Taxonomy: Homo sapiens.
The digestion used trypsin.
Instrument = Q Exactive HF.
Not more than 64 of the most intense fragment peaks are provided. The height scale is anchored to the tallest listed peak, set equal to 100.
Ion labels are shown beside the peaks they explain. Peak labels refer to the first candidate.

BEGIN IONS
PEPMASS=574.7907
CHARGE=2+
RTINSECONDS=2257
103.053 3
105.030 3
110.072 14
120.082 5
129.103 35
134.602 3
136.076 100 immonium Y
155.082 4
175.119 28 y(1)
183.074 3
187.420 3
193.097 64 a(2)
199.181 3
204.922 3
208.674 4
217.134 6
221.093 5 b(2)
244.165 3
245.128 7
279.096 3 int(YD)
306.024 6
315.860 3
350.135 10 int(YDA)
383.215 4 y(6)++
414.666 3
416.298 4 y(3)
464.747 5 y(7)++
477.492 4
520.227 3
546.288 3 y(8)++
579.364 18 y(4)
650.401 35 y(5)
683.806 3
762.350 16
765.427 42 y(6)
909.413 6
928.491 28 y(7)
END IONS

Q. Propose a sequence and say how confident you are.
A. GYYDAYLKR [99%]